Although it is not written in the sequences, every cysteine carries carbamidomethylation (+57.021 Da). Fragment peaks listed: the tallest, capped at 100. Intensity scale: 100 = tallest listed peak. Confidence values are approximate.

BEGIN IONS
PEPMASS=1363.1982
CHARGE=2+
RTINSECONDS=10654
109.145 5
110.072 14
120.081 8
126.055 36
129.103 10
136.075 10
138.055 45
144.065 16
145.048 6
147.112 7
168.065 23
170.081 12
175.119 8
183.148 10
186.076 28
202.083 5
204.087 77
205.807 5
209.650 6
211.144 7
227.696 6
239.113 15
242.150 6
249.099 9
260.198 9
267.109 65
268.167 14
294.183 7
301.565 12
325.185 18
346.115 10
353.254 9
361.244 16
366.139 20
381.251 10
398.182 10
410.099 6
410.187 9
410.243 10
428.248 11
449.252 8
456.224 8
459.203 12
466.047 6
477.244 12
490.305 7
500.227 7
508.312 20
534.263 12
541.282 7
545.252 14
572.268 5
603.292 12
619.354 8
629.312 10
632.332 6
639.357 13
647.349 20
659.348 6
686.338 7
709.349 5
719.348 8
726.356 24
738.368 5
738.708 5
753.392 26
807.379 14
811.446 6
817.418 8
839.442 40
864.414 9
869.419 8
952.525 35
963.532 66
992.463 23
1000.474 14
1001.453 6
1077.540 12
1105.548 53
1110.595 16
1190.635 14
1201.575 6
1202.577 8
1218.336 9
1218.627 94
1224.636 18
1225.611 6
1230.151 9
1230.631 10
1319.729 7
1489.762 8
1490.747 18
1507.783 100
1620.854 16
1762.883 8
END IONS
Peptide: no peptide assigned
Neutral mass: 2724.382 Da

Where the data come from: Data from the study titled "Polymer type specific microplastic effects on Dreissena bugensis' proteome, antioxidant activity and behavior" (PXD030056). Sample from Dreissena rostriformis bugensis. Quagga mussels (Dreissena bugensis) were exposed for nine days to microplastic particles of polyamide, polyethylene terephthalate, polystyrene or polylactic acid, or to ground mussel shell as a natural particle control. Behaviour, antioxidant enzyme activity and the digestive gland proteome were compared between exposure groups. Conditions of this sample: material: digestive gland. Protease used: trypsin. Acquisition was done on Q Exactive HF-X.